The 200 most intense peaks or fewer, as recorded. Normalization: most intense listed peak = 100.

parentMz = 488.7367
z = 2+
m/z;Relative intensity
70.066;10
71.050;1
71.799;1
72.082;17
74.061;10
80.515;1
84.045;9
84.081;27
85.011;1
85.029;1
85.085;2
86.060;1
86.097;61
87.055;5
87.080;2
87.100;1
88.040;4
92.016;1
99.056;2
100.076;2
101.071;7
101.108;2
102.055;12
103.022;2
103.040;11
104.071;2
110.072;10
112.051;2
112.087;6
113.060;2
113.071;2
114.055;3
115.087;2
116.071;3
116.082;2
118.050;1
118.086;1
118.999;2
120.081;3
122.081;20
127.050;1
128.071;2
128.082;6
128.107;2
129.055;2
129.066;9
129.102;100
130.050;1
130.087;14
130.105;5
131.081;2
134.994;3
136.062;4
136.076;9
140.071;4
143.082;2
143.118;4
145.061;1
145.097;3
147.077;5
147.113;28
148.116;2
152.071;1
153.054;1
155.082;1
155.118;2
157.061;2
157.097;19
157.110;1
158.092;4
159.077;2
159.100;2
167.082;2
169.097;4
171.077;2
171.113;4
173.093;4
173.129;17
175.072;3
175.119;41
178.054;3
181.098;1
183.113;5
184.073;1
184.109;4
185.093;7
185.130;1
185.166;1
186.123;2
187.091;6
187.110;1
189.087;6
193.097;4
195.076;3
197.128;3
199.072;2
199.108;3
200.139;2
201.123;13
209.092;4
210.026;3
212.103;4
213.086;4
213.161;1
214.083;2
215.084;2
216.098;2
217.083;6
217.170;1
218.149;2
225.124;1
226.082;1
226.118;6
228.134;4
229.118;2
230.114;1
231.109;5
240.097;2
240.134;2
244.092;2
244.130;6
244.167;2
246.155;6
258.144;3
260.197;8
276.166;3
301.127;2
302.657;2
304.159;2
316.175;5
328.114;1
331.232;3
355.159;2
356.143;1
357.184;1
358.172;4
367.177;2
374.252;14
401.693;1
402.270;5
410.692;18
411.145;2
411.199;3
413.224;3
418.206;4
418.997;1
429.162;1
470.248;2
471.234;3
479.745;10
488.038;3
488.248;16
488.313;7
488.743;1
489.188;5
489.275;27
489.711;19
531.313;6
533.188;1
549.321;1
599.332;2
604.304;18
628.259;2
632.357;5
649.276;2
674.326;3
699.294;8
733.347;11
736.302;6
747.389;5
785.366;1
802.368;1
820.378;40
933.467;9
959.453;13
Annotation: 175.119 (y1 +R), 246.155 (y2 +A), 374.252 (y3 +K), 604.304 (y5 +DD), 302.657 (y5++), 733.347 (y6 +E), 367.177 (y6++), 820.378 (y7 +S), 410.692 (y7++), 157.097 (b1 +[Carbamyl]-I), 244.130 (b2 +S), 158.092 (y1-NH3), 358.172 (y6-H2O++), 401.693 (y7-H2O++), 226.118 (b2-H2O), 355.159 (b3-H2O), 129.102 (a1), 189.087 (int. SE-CO), 199.072 (int. SE-H2O), 200.139 (int. KA), 217.083 (int. SE), 84.045 (immonium E-H2O), 84.081 (immonium K-NH3), 86.097 (immonium L/I), 88.040 (immonium D), 101.108 (immonium K), 102.055 (immonium E), 112.087 (immonium R-NH3), 85.085 (immonium K-NH3 isotope), 87.100 (immonium L/I isotope), 130.105 (a1 isotope)
Candidate: [Carbamyl]-ISEDDKAR (strong, 90%)
Modified residues: carbamylation on the N-terminus
Calculated monoisotopic mass: 975.4621 Da
Error: -3.4 ppm
Bond coverage: 6 of 7
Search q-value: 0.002
Observed mass: 975.459 Da

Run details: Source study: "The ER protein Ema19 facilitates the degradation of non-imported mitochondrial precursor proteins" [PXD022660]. Species listed for the study: Chlamydomonas reinhardtii and Saccharomyces cerevisiae. The sample: material: cell lysate; medium: full medium with 2% glucose; extract: GFP-Trap co-immunoprecipitation, on-bead tryptic digest. The digestion used trypsin. Acquisition instrument: Q Exactive HF. The software merged each recognised isotope cluster into one peak at charge 1.